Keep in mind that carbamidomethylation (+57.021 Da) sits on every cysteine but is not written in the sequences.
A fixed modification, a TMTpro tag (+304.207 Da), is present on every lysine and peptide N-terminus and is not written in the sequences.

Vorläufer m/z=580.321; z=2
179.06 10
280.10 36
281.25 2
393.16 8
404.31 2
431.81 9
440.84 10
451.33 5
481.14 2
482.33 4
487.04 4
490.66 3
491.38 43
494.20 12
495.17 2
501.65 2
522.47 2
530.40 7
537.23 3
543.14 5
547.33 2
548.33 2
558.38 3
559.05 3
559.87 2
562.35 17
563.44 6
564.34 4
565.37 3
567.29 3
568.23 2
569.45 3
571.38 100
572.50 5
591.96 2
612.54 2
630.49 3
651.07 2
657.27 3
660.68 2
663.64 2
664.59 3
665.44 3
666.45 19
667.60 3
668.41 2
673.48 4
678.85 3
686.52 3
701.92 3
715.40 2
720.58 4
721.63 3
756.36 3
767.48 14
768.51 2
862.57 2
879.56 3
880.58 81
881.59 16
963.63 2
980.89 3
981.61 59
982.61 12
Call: VYVTLTC
Match probability: 99%
Other contenders: none close
Calculated monoisotopic mass: 1158.6279 Da | Cleavage: one end was not made by the enzyme
Annotated peaks:
179.06 10 "y1+"
280.10 36 "y2+"
281.25 2 "?"
393.16 8 "y3+"
404.31 2 "b1+"
431.81 9 "?"
440.84 10 "?"
451.33 5 "?"
481.14 2 "?"
482.33 4 "?"
487.04 4 "?"
490.66 3 "?"
491.38 43 "?"
494.20 12 "y4+"
495.17 2 "y4+ 13C"
501.65 2 "?"
522.47 2 "?"
530.40 7 "?"
537.23 3 "?"
543.14 5 "?"
547.33 2 "?"
548.33 2 "?"
558.38 3 "?"
559.05 3 "?"
559.87 2 "?"
562.35 17 "?"
563.44 6 "?"
564.34 4 "?"
565.37 3 "?"
567.29 3 "b2+"
568.23 2 "?"
569.45 3 "?"
571.38 100 "p-H2O++"
572.50 5 "?"
591.96 2 "?"
612.54 2 "?"
630.49 3 "?"
651.07 2 "?"
657.27 3 "?"
660.68 2 "?"
663.64 2 "?"
664.59 3 "?"
665.44 3 "?"
666.45 19 "b3+"
667.60 3 "b3+ 13C"
668.41 2 "?"
673.48 4 "?"
678.85 3 "?"
686.52 3 "?"
701.92 3 "?"
715.40 2 "?"
720.58 4 "?"
721.63 3 "?"
756.36 3 "y6+"
767.48 14 "b4+"
768.51 2 "b4+ 13C"
862.57 2 "b5-H2O+"
879.56 3 "?"
880.58 81 "b5+"
881.59 16 "b5+ 13C"
963.63 2 "b6-H2O+"
980.89 3 "?"
981.61 59 "b6+"
982.61 12 "b6+ 13C"

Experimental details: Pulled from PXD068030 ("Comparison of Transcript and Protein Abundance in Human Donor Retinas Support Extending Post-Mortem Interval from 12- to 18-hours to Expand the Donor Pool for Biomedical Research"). In terms of species, the sample is from Homo sapiens. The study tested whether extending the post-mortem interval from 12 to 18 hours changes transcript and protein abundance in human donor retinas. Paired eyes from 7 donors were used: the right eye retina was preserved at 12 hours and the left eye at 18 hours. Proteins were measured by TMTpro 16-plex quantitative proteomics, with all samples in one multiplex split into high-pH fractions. Recorded for this sample: material: retina (macular punch inferior to fovea); mixed in multiplex: post-mortem interval 12 h and 18 h, 7 donors; fraction: high pH fraction 28% acetonitrile. The protease used was trypsin. The instrument in this experiment was Orbitrap Eclipse; ions were fragmented by CID. Fragments were measured at unit resolution, so match them within 0.5 m/z.